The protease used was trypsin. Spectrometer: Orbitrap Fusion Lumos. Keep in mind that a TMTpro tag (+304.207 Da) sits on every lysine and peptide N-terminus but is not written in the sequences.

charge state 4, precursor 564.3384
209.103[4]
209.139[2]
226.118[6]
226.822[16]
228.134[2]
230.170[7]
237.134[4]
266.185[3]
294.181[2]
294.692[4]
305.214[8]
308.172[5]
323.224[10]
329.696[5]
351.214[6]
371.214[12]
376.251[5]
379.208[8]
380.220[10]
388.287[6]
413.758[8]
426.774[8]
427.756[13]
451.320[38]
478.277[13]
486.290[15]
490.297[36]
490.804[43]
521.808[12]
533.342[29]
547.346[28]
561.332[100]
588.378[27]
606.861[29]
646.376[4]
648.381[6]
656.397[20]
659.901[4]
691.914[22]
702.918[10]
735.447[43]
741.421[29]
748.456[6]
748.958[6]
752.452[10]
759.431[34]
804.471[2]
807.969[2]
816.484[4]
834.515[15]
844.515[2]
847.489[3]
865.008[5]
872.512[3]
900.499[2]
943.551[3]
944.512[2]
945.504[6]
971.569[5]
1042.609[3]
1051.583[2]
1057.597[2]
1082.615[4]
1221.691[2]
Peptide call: AGGAPTLAVGIAHVFHK
Certainty: confident
Precursor error: +0.1 ppm | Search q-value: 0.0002
Ions assigned: 209.103 (internal-AH), 209.139 (internal-HV-CO), 226.118 (internal-GAP), 228.134 (internal-AVG), 237.134 (internal-HV), 294.692 (y2++), 305.214 (whole tag), 308.172 (internal-AHV), 376.251 (b1+), 379.208 (internal-GIAH), 451.320 (y1+), 486.290 (y5++), 490.297 (b3+), 521.808 (y6++), 561.332 (b4+), 588.378 (y2+), 606.861 (y8++), 656.397 (y9++), 691.914 (y10++), 735.447 (y3+), 741.421 (b6-H2O+), 748.456 (y11++), 748.958 (y11++ isotope), 759.431 (b6+), 834.515 (y4+), 844.515 (a7+), 872.512 (b7+), 943.551 (b8+), 971.569 (y5+)